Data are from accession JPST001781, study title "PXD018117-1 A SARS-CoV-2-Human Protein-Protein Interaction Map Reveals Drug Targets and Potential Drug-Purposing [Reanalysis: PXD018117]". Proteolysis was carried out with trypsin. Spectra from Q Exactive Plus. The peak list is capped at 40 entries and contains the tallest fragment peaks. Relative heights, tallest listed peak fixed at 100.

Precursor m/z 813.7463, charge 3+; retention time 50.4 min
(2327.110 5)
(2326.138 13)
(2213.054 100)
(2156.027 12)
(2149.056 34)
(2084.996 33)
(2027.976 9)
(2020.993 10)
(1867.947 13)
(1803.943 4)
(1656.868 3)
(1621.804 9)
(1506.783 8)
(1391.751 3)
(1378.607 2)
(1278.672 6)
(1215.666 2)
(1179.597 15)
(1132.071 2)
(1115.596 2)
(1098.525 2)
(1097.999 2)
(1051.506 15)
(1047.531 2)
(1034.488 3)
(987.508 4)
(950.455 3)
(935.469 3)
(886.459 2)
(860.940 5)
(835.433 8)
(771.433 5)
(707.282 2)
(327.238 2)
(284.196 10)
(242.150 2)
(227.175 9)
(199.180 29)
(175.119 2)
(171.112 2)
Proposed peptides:
  ILGAGC[Carbamidomethyl]FVDDIVKTDGTLM[Oxidation]IER (99%)
Modified residues: carbamidomethylation on C6 and oxidation on M19 | Elemental formula: C105H175N27O35S2 | Calculated monoisotopic mass: 2438.2185 Da | Share of listed intensity explained: 94% | Bonds covered: 16 of 21
Fragment matches:
- internal LG, 171.112
- y1, 175.119
- a2, 199.180
- b2, 227.175
- internal LGA, 242.150
- b3, 284.196
- y7-CH4SO, 771.433
- y7, 835.433
- y15^2+, 860.940
- y8-CH4SO, 886.459
- y8, 950.455
- y9-CH4SO, 987.508
- y9-NH3, 1034.488
- y9, 1051.506
- y20-NH3^2+, 1098.525
- y10-CH4SO, 1115.596
- y10, 1179.597
- y11, 1278.672
- y12, 1391.751
- y13, 1506.783
- y14, 1621.804
- y15-CH4SO, 1656.868
- y16-CH4SO, 1803.943
- y16, 1867.947
- y18-CH4SO, 2020.993
- y17, 2027.976
- y18, 2084.996
- y20-CH4SO, 2149.056
- y19, 2156.027
- y20, 2213.054
- y21, 2326.138